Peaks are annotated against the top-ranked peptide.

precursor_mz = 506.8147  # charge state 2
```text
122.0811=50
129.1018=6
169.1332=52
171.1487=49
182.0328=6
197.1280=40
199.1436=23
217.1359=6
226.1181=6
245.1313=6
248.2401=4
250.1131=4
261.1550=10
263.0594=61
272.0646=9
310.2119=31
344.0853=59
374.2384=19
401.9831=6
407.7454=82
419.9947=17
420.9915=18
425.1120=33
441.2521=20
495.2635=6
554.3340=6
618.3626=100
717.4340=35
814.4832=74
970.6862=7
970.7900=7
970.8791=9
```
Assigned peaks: y2 at 261.16; y3 at 374.24; y5 at 618.36; y6 at 717.43; y7 at 814.48; y7^2 at 407.75; b2 at 199.14; y1-H2O at 129.10; a2 at 171.15; int(VP-CO) at 169.13; int(VP) at 197.13; int(LM-CO) at 217.14; int(LM) at 245.13; int(PVL) at 310.21; int(PVLM) at 441.25; int(PVLML) at 554.33
Suggested sequence: VVPVLMLNK
Confidence: 0.99
Other contenders: none
Elemental formula: C47H85N11O11S
Theoretical neutral mass: 1011.6151 Da
Error: -0.2 ppm
Cleavages seen: 5 of 8
Protein: Elongation factor 2 (SS50377_15477, V6LIQ4)
Residues: 146-154
Protein's organism: Spironucleus salmonicida

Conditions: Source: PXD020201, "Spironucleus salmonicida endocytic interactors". The sample derives from Spironucleus salmonicida. Cleavage enzyme: trypsin. Note that the instrument was Orbitrap Fusion Lumos.